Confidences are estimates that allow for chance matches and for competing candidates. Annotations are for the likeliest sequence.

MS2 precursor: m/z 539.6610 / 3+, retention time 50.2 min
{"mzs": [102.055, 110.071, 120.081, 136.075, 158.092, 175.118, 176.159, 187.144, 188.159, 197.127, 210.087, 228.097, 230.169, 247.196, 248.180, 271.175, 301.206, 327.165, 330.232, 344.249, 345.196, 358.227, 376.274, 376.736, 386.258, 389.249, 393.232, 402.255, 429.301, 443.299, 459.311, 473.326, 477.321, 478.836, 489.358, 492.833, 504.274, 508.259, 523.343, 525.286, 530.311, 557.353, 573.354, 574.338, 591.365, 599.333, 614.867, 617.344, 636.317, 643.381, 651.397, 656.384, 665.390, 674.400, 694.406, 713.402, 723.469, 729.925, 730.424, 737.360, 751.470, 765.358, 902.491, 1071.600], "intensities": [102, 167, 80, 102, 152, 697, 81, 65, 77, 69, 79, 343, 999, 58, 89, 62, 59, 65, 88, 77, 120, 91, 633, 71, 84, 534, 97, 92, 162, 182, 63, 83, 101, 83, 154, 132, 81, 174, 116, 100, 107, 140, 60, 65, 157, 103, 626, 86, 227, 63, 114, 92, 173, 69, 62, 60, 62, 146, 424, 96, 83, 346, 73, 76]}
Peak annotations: y1 (175.118); y3 (389.249); y4 (504.274); y8 (902.491); b1 (358.227); b4^2 (443.299); b5^2 (492.833); b6^2 (557.353); b7^2 (614.867); b8^2 (665.390); y1-17 (158.092); y2-17 (271.175); b8-18^2 (656.384); a1 (330.232); imm(E) (102.055); whole tag (230.169)
Hits:
  [+229.1629]-QK[+229.1629]GLVEDTLR, confident, 99%
Chemical formula: C65[13C]8H127N17[15N]2O21
Theoretical neutral mass: 1615.9663 Da
Precursor error: -3.2 ppm
Intensity explained: 42%
Bond coverage: 8 of 9
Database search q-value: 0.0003
Measured neutral mass: 1615.961 Da
Residues the ladder does not order: G3-L4

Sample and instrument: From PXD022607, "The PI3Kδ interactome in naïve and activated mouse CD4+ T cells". Taxon: Mus musculus. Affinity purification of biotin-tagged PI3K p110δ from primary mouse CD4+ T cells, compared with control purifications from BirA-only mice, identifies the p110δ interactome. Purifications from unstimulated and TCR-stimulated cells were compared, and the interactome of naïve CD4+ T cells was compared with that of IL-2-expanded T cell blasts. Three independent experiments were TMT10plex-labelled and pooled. The sample: material: CD4+ T cell blasts; extract: streptavidin affinity purification; mixed: p110δ-AviTag vs control pull-down, unstimulated vs TCR-stimulated. The enzyme used for digestion was trypsin. The instrument in this experiment was Q Exactive Plus; ions were fragmented by HCD.